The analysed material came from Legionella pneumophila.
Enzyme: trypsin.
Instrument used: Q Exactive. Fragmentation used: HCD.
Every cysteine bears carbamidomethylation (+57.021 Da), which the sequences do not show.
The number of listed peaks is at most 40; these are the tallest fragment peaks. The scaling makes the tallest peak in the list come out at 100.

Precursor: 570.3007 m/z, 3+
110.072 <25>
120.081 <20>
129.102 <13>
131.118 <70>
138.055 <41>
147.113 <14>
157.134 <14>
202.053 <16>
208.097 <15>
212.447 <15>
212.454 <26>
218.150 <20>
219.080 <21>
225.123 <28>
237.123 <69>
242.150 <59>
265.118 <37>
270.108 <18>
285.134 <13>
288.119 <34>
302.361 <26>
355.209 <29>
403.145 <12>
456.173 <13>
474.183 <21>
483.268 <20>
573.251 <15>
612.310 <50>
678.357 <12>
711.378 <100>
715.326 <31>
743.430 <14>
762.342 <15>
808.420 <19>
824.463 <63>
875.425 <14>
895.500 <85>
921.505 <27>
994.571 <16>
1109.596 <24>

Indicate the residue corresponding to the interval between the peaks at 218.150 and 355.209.
The difference is 137.059, which corresponds to histidine (H), residue mass 137.059.

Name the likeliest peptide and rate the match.
LQADTADVAIVEQHAK
Certainty: very strong, 99%

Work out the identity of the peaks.
y6 711.38, y8 895.50, y7 824.46, b2 242.15, y5 612.31, ADT internal 288.12, b7 715.33, y3 355.21, b2-NH3 225.12, imm(H) 110.07, y10 1109.60, y2 218.15, y4 483.27, ADT-H2O internal 270.11, y9 994.57, y1 147.11, y1-H2O 129.10, DTAD internal 403.15

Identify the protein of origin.
Translation initiation factor IF-3 (infC, A0AAP3HAC7), residues 147 to 162.

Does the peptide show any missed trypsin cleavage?
Missed cleavages: none.